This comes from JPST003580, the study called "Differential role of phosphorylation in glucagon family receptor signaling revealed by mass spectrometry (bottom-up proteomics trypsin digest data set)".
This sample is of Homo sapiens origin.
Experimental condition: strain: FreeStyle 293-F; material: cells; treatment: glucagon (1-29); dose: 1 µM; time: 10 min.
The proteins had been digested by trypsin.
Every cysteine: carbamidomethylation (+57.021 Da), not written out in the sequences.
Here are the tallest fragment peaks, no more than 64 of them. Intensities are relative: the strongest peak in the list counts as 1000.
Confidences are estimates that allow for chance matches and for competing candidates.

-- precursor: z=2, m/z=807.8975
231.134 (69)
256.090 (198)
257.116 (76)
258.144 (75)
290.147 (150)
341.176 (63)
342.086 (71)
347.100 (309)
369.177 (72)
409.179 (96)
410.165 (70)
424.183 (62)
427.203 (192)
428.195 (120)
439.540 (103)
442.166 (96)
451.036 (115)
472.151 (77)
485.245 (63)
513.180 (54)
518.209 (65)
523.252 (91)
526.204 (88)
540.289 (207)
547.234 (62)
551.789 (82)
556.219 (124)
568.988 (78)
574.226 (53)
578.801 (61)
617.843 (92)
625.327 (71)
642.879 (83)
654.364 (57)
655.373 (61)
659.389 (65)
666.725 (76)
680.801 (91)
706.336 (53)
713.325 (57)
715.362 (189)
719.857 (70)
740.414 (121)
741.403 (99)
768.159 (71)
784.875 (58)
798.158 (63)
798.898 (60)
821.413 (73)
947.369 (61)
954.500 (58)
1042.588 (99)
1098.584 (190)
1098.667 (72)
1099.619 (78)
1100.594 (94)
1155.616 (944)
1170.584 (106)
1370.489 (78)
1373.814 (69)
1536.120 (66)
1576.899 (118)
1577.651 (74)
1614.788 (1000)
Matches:
1) GECLGGSTLSLLHDR (confidence 0.99)
Formula: C66H111N21O24S
Precursor mass error: -1.7 ppm
Share of listed intensity explained: 46%
Source protein: Gamma-tubulin complex component 2 (TUBGCP2, Q9BSJ2)
Species: Homo sapiens
Stretches of unproven order: G1-C3, S7-L9, S10-L11, D14-R15
Peak assignments:
- prec, 1614.788
- y11, 1155.616
- b3, 347.100
- y4, 540.289
- y3, 427.203
- y10, 1098.584
- y2, 290.147
- b6-H2O, 556.219
- y6, 740.414
- b12-H2O, 1170.584
- y4-NH3, 523.252
- prec-H2O++, 798.898
- b6, 574.226